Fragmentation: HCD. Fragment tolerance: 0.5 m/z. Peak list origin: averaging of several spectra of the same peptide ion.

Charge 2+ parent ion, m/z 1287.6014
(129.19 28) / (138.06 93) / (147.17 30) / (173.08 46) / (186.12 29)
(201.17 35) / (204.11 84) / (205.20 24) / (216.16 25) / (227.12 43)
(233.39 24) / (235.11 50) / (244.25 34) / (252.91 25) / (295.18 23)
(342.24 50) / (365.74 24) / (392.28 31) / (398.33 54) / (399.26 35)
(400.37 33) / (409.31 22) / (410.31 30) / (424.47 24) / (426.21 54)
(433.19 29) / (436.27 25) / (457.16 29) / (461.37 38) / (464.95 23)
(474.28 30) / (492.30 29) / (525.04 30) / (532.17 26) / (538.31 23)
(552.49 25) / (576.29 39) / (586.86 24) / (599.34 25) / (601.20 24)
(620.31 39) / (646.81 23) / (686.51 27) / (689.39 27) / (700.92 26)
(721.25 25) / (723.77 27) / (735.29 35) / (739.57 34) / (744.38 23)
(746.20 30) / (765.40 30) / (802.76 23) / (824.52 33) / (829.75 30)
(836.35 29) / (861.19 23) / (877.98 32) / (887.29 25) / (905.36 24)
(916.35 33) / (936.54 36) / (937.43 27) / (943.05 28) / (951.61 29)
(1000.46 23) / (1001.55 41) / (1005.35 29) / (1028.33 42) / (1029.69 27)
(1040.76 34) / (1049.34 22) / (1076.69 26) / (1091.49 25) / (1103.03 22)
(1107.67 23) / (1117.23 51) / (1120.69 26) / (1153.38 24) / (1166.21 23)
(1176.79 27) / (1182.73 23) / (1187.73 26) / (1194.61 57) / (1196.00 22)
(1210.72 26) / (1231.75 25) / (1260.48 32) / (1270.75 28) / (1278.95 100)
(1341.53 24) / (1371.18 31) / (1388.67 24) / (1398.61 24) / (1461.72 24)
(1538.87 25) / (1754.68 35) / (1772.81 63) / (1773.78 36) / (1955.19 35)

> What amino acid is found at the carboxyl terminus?
K = lysine.

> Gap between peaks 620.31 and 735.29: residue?
A gap of 114.98 fits aspartate (D), residue mass 115.03.

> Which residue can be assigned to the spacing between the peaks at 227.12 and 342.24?
The gap equals 115.12 and corresponds to aspartate (D), which has a residue mass of 115.03.

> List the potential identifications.
LLDFIAEPHSAADSGLSDDQGSNSK, 99%

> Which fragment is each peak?
147.17 y_1 +K; 492.30 y_5; 620.31 y_6 +Q; 735.29 y_7 +D; 937.43 y_9 +SD; 1772.81 y_18; 951.61 y_19 2+ +E; 1117.23 y_22 2+ +FIA; 227.12 b_2 +LL; 342.24 b_3 +D; 129.19 y_1-H2O; 216.16 y_2-H2O; 474.28 y_5-H2O; 1194.61 b_11 or y_12; 1278.95 prec-H2O 2+; 1773.78 y_18 isotope